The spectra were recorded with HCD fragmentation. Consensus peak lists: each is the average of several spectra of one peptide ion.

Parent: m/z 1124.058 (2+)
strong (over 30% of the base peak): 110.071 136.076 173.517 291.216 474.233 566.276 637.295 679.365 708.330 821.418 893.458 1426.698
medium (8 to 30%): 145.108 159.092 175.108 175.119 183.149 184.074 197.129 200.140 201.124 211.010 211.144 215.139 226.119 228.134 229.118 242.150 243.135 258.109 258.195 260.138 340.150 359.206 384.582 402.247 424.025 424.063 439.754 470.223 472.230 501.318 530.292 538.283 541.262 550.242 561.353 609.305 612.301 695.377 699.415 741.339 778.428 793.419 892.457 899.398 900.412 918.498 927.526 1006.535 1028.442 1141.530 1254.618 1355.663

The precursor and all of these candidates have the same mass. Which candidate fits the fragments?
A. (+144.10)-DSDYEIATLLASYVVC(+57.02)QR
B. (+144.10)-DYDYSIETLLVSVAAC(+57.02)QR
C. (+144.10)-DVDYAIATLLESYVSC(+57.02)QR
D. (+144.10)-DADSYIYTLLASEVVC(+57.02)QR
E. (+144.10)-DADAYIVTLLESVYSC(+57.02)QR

Best fit: C

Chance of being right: 0.99
Ions assigned: b3 at 474.233 | b5 at 708.330 | b4 at 637.295 | immonium Y at 136.076 | y12 at 1426.698 | b6 at 821.418 | intact tag at 145.108 | y11 at 1355.663 | y1 at 175.119 | b1 at 260.138 | y8 at 1028.442 | y9 at 1141.530 | y7 at 899.398 | a4 at 609.305 | y10 at 1254.618 | y4 at 550.242 | b2 at 359.206 | a6 at 793.419 | y7 isotope at 900.412 | b7 at 892.457